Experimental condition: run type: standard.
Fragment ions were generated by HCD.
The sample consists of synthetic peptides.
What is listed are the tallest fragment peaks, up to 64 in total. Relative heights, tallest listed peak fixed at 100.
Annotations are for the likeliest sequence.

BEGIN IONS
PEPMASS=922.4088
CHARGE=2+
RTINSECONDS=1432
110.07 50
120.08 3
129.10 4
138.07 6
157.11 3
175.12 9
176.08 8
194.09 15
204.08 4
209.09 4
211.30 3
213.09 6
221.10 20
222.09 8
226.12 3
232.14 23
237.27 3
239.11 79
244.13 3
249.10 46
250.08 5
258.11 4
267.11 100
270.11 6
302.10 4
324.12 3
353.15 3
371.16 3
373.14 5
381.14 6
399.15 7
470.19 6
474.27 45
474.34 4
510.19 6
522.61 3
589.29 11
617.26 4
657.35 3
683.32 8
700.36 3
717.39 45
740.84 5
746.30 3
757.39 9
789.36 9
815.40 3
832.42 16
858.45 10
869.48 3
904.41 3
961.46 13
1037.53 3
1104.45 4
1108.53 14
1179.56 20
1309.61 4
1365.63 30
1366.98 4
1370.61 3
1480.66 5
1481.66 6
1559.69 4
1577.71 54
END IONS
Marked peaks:
110.07  immonium H
120.08  immonium F
157.11  y1-H2O
175.12  y1
213.09  int PD
232.14  y2
239.11  a2
244.13  int DK
249.10  b2-H2O
258.11  int GEA
267.11  b2
270.11  int PDG
302.10  int DGE
373.14  int DGEA
399.15  int EPDG
470.19  int PDGEA
474.27  y4
589.29  y5
617.26  int PDGEAF
683.32  y12++
700.36  y6-NH3
717.39  y6
740.84  y13++
789.36  y14++
832.42  y7
961.46  y8
1108.53  y9
1179.56  y10
1365.63  y12
1480.66  y13
1481.66  y13 isotope
1559.69  y14-H2O
1577.71  y14
Assignment: HEPDGEAFEDKDLEGR
P(correct): 99%
Modified residues: none
Molecular formula: C77H114N22O31
Monoisotopic mass: 1842.8020 Da
Mass error: +0.5 ppm
Explained intensity: 80%
Bonds covered: 12 of 15
Precursor neutral mass: 1842.803 Da